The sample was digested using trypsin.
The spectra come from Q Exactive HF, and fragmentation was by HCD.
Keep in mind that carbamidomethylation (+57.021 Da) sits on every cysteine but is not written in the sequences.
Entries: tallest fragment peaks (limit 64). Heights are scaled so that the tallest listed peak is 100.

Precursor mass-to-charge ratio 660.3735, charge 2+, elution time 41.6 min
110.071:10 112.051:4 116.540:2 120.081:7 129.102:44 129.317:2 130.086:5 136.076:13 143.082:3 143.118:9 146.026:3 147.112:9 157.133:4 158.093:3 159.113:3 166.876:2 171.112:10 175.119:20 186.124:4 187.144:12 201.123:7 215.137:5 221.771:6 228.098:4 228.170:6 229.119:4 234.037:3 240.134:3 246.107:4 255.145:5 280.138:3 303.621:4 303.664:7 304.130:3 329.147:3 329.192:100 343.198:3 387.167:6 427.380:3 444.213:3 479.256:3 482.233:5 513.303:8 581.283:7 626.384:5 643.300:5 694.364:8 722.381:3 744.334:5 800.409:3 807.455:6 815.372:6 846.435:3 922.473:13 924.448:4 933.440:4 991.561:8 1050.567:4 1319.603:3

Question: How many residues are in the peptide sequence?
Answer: The peptide has 12 residues.

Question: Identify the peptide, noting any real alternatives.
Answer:
1) GIVKDIIHDPGR, probability 0.85
2) GLVKDIIHDPGR, probability 0.15

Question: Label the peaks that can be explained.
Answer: 110.07 immonium H, 143.12 a(2), 158.09 y(1)-NH3, 171.11 b(2), 175.12 y(1), 201.12 internal DI-CO, 228.17 internal VK, 229.12 internal DI, 329.19 y(3), 343.20 internal VKD, 444.21 y(4), 513.30 b(5), 581.28 y(5), 626.38 b(6), 694.36 y(6), 807.46 y(7), 922.47 y(8), 991.56 b(9), 1050.57 y(9)